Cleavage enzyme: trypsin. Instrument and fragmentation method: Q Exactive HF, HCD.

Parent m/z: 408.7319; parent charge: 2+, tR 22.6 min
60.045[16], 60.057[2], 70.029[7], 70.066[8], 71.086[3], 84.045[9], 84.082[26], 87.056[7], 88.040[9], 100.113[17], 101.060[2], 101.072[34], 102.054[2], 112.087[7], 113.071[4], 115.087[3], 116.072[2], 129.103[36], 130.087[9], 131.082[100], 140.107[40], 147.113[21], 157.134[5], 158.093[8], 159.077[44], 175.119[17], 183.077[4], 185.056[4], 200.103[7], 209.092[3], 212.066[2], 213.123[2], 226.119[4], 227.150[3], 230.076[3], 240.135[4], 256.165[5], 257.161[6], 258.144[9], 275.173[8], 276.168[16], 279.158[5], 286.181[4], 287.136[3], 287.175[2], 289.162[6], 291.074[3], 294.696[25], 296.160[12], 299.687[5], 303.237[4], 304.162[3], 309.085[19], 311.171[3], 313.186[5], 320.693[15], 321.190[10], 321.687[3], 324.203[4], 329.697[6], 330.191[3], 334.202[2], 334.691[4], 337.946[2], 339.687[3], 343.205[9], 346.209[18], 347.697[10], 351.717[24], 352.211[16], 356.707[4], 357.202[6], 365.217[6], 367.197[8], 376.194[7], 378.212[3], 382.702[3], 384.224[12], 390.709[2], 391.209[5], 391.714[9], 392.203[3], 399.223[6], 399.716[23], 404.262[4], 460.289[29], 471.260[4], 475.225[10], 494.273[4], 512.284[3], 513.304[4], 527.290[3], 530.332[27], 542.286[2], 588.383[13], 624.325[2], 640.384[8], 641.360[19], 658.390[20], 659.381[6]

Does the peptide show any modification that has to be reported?
Modified: yes (propionylation on K4).

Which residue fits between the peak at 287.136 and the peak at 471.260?
Peak-to-peak difference 184.124; matches lysine (K) with propionylation, residue mass 184.121.

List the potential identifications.
SAQK[+56.0262]AQK (90%)

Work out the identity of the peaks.
60.045 a1
84.045 Q-NH3 immonium
84.082 K-NH3 immonium
101.072 Q immonium
129.103 y1-H2O
130.087 y1-NH3
131.082 a2
147.113 y1
159.077 b2
257.161 y2-H2O
258.144 y2-NH3
275.173 y2
287.136 b3
329.697 y5²⁺
346.209 y3
356.707 y6-NH3²⁺
365.217 y6²⁺
384.224 int. AQK[+56.0262]
471.260 b4
512.284 int. QK[+56.0262]AQ
513.304 y4-NH3
530.332 y4
641.360 y5-NH3
658.390 y5

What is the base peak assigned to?
The peak at m/z 131.082 belongs to a2, i.e. the first 2 residues (SA), charge 1+, minus CO.

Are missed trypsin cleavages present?
No, none.

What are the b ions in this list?
b2, b3 and b4.

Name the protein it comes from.
Elongation factor 1-alpha 1 (EEF1A1, P68104), residues 454 to 460; the same sequence is also encoded elsewhere (other genes: 2).